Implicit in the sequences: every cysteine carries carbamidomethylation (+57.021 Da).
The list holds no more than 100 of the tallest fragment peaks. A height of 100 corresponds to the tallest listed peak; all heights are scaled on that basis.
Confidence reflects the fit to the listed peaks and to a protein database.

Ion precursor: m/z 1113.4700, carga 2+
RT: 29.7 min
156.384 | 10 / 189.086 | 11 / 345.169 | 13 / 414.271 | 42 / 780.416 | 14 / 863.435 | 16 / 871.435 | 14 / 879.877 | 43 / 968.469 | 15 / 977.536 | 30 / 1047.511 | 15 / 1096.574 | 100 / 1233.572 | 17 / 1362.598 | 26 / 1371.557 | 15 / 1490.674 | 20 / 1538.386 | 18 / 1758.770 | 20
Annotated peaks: {"414.271": "y4", "1047.511": "y11", "1233.572": "y13", "1362.598": "y14", "1490.674": "y15"}
Possible sequences:
* SGSEDEMKEADESTGSGDGPIK: 0.60

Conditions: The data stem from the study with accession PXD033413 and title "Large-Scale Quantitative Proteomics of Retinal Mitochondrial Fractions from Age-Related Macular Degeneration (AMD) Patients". Material from Homo sapiens was analysed. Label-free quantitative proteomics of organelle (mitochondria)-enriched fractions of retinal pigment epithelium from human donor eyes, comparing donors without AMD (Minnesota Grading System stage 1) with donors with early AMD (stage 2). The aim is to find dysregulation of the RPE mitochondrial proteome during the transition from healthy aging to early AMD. Sample conditions: material: retinal pigment epithelium, organelle-enriched fraction; clinical group: no AMD (Minnesota Grading System stage 1). Peptides were generated by digestion with trypsin. Measured on Orbitrap Fusion Lumos.